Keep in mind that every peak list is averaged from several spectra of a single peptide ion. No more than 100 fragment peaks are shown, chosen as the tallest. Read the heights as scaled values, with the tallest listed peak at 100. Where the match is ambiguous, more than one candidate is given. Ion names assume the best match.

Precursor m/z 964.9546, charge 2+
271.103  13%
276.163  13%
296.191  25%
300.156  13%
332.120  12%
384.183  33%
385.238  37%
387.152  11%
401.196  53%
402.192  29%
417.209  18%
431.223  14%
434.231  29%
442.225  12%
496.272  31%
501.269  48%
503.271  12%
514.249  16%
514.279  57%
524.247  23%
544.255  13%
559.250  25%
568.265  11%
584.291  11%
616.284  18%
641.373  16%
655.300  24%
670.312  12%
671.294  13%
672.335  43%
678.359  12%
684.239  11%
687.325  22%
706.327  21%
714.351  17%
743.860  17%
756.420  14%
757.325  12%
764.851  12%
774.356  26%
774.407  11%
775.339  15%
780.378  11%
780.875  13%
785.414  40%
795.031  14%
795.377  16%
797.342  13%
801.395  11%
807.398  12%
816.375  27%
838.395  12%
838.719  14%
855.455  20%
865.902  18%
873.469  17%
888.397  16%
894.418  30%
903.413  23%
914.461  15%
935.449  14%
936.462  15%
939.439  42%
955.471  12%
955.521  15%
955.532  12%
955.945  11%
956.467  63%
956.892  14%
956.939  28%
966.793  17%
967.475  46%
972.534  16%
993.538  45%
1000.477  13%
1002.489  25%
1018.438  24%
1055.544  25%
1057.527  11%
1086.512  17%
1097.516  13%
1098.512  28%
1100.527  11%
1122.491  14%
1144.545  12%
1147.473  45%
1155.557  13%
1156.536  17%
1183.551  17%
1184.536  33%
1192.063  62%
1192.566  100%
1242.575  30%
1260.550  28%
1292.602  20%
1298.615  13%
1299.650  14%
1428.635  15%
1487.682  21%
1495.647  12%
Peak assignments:
y2 +TR: 276.163
y4 +AS: 434.231
y6 +ML: 678.359
y7 +E: 807.398
y8 +S: 894.418
y10 +GF: 1098.512
y11 +G: 1155.557
y12 +S: 1242.575
y14 +DA: 1428.635
b4: 402.192
b5 +V: 501.269
b6 +D: 616.284
b7 +A: 687.325
b8 +S: 774.356
b10 +GG: 888.397
b12 +FS: 1122.491
b15 +EML: 1495.647
y4-NH3: 417.209
b3-H2O: 271.103
b4-H2O: 384.183
b7-NH3: 670.312
b8-NH3: 757.325
b11-NH3: 1018.438
p-H2O^2: 955.945
Candidate: NSSLVDASGGFSEMLASTR
Confidence in the match: firm
Formula: C79H129N23O31S
Calculated monoisotopic mass: 1927.8946 Da
Bonds covered: 12 of 18

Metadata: The biological source of the sample is Zea mays. Which fragmentation method? CID.